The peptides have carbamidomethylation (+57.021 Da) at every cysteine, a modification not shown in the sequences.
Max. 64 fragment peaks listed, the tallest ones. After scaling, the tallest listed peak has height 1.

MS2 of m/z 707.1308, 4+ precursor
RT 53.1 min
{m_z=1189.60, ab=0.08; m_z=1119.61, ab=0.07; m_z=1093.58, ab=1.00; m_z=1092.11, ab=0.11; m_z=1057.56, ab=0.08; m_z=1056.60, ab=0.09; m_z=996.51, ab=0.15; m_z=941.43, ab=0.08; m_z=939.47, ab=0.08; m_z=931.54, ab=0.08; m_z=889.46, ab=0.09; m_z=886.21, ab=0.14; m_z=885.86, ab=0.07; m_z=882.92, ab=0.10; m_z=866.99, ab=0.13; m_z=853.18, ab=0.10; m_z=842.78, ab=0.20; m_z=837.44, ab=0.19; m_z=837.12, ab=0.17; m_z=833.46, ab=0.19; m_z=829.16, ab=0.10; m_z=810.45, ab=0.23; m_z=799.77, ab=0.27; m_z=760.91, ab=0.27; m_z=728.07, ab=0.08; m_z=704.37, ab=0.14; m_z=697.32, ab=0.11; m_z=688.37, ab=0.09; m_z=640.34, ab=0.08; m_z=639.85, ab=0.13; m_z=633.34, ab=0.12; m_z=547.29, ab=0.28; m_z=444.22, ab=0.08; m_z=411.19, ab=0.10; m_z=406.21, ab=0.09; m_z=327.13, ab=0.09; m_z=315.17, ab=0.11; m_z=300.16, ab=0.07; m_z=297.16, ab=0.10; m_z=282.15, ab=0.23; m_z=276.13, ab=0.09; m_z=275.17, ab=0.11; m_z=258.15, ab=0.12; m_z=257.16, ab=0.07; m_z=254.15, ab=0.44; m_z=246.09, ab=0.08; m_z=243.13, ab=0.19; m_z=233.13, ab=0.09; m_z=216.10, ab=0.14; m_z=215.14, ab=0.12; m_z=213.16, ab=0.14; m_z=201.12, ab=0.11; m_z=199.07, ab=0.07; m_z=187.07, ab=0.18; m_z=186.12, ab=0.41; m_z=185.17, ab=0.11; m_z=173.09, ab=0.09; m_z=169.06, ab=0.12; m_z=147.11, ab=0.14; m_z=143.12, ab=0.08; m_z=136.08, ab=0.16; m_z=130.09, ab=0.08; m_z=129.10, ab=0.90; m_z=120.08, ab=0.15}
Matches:
  EGIESQASYKIVIEGKPYTVNLMQK: high, 99%
Mods: none | Molecular formula: C126H205N31O40S | Monoisotopic mass: 2824.4681 Da | Mass error: +9.2 ppm | Matched intensity: 71% | Backbone bonds with an ion: 16 of 24 | Protein match: Disintegrin and metalloproteinase domain-containing protein 2 (ADAM2, Q99965) | Residues the ladder does not order: E1-G2, S5-Q6, A7-K10, G15-K16, T19-V20, N21-L22
Fragment matches:
{m_z=1189.60, ab=0.08, ion=?; m_z=1119.61, ab=0.07, ion=?; m_z=1093.58, ab=1.00, ion=y_9+; m_z=1092.11, ab=0.11, ion=?; m_z=1057.56, ab=0.08, ion=?; m_z=1056.60, ab=0.09, ion=?; m_z=996.51, ab=0.15, ion=y_8+; m_z=941.43, ab=0.08, ion=?; m_z=939.47, ab=0.08, ion=?; m_z=931.54, ab=0.08, ion=?; m_z=889.46, ab=0.09, ion=?; m_z=886.21, ab=0.14, ion=?; m_z=885.86, ab=0.07, ion=?; m_z=882.92, ab=0.10, ion=?; m_z=866.99, ab=0.13, ion=y_15++; m_z=853.18, ab=0.10, ion=?; m_z=842.78, ab=0.20, ion=y_22+++; m_z=837.44, ab=0.19, ion=?; m_z=837.12, ab=0.17, ion=?; m_z=833.46, ab=0.19, ion=y_7+; m_z=829.16, ab=0.10, ion=?; m_z=810.45, ab=0.23, ion=y_14++; m_z=799.77, ab=0.27, ion=y_21+++; m_z=760.91, ab=0.27, ion=y_13++; m_z=728.07, ab=0.08, ion=y_19+++; m_z=704.37, ab=0.14, ion=y_12++; m_z=697.32, ab=0.11, ion=b_7-H2O+; m_z=688.37, ab=0.09, ion=int(PYTVNL); m_z=640.34, ab=0.08, ion=?; m_z=639.85, ab=0.13, ion=y_11++; m_z=633.34, ab=0.12, ion=y_5+; m_z=547.29, ab=0.28, ion=y_9++; m_z=444.22, ab=0.08, ion=?; m_z=411.19, ab=0.10, ion=b_4-H2O+; m_z=406.21, ab=0.09, ion=y_3+; m_z=327.13, ab=0.09, ion=?; m_z=315.17, ab=0.11, ion=int(EGK); m_z=300.16, ab=0.07, ion=b_3+; m_z=297.16, ab=0.10, ion=int(EGK-H2O); m_z=282.15, ab=0.23, ion=b_3-H2O+; m_z=276.13, ab=0.09, ion=?; m_z=275.17, ab=0.11, ion=y_2+; m_z=258.15, ab=0.12, ion=y_2-NH3+; m_z=257.16, ab=0.07, ion=y_2-H2O+; m_z=254.15, ab=0.44, ion=?; m_z=246.09, ab=0.08, ion=?; m_z=243.13, ab=0.19, ion=int(IE); m_z=233.13, ab=0.09, ion=?; m_z=216.10, ab=0.14, ion=int(SQ); m_z=215.14, ab=0.12, ion=int(IE-CO); m_z=213.16, ab=0.14, ion=int(IV); m_z=201.12, ab=0.11, ion=int(TV); m_z=199.07, ab=0.07, ion=?; m_z=187.07, ab=0.18, ion=b_2+; m_z=186.12, ab=0.41, ion=int(GK); m_z=185.17, ab=0.11, ion=int(IV-CO); m_z=173.09, ab=0.09, ion=?; m_z=169.06, ab=0.12, ion=b_2-H2O+; m_z=147.11, ab=0.14, ion=y_1+; m_z=143.12, ab=0.08, ion=?; m_z=136.08, ab=0.16, ion=Y immonium; m_z=130.09, ab=0.08, ion=y_1-NH3+; m_z=129.10, ab=0.90, ion=y_1-H2O+; m_z=120.08, ab=0.15, ion=?}

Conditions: Species: Homo sapiens. The proteins were cleaved with trypsin. The spectra were recorded with HCD fragmentation.